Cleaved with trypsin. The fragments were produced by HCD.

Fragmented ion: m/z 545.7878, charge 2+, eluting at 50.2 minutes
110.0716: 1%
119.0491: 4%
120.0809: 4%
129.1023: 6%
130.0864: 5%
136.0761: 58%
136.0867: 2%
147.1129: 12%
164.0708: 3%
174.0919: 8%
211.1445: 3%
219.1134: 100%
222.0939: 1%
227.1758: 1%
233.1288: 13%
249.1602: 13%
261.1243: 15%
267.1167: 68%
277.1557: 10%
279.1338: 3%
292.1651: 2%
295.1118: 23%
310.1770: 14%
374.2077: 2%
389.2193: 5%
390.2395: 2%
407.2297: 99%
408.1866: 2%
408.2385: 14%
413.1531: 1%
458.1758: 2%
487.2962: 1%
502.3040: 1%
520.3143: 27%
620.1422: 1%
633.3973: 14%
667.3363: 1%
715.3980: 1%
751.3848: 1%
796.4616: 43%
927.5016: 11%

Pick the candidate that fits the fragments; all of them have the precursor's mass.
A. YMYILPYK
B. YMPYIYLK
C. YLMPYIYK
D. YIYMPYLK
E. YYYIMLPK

The answer is A. Counting the matched b and y ions gives 9 for A, 4 for B, 4 for C, 4 for D and 2 for E.

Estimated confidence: 0.99
Fragment ions: y1 147.1129, y2 310.1770, y3 407.2297, y4 520.3143, y5 633.3973, y6 796.4616, y7 927.5016, b2 295.1118, b3 458.1758, y1-H2O 129.1023, y1-NH3 130.0864, y2-H2O 292.1651, y3-H2O 389.2193, y4-H2O 502.3040, a2 267.1167, internal LP 211.1445, internal IL 227.1758, internal PY-CO 233.1288, internal YI-CO 249.1602, internal PY 261.1243, internal YI 277.1557, internal LPY 374.2077, internal YIL 390.2395, internal YILP 487.2962, imm Y 136.0761